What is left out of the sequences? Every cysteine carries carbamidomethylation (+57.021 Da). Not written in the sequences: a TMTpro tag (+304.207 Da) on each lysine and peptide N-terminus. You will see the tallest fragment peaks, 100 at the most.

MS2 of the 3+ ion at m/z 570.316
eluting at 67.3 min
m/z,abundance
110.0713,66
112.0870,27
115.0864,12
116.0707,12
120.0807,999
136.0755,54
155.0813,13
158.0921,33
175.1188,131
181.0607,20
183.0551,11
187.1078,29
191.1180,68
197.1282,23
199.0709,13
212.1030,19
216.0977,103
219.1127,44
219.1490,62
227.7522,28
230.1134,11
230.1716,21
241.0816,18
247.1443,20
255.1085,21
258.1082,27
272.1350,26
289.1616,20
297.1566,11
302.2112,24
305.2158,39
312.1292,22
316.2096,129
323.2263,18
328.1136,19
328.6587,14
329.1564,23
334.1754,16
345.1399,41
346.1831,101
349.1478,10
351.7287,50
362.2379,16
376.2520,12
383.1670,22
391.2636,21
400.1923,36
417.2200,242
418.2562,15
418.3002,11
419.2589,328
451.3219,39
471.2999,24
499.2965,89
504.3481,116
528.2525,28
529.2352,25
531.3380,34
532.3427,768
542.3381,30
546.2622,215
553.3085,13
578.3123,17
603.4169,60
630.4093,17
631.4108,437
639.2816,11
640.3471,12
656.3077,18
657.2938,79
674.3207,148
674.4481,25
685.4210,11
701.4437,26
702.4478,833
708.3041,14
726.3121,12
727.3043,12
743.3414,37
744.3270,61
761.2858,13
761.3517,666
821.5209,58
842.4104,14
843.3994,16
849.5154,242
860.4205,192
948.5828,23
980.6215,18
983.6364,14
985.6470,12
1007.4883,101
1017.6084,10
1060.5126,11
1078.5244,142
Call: NLVAFVSQEAGNR
How sure: 0.99
Next best: none
Mods: only the fixed ones
Calculated monoisotopic mass: 1707.9229 Da
Share of listed intensity explained: 86%
Bonds covered: 12 of 12
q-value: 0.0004
Protein match: Proteasome assembly chaperone 3 (PSMG3, Q9BT73)
Residues: 81-93
Organism: Homo sapiens
Precursor neutral mass: 1707.926 Da
Fragment ions:
y1	175.1188
y2	289.1616
y3	346.1831
y4	417.2200
y5	546.2622
y6	674.3207
y7	761.3517
y8	860.4205
y9	1007.4883
y10	1078.5244
b1	419.2589
b2	532.3427
b3	631.4108
b4	702.4478
b5	849.5154
b6	948.5828
y1-NH3	158.0921
y2-NH3	272.1350
y3-NH3	329.1564
y4-NH3	400.1923
y5-H2O	528.2525
y5-NH3	529.2352
y6-H2O	656.3077
y6-NH3	657.2938
y6-H2O(2+)	328.6587
y7-H2O	743.3414
y7-NH3	744.3270
y8-H2O	842.4104
y8-NH3	843.3994
y10-H2O	1060.5126
b4-NH3	685.4210
b7-H2O	1017.6084
a1	391.2636
a2	504.3481
a3	603.4169
a4	674.4481
a5	821.5209
internal-VS	187.1078
internal-AF-CO	191.1180
internal-SQ	216.0977
internal-AF	219.1127
internal-FV-CO	219.1490
internal-QE-CO	230.1134
internal-FV	247.1443
internal-QE	258.1082
internal-FVS	334.1754
internal-SQE	345.1399
immonium R-NH3	112.0870
immonium F	120.0807
whole tag	305.2158

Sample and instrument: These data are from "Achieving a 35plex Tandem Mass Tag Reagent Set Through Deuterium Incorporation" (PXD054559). In terms of species, the sample is from Homo sapiens. Cell lysis in 8 M urea/EPPS, reduction (TCEP), alkylation (iodoacetamide), chloroform-methanol precipitation, Lys-C/trypsin digestion, TMTpro/TMTproD labelling with bridge channel, pooling, Sep-Pak desalting; Orbitrap Exploris 480 / Eclipse LC-MS/MS. The sample: material: cells. Protease used: trypsin. The data were collected using HCD fragmentation.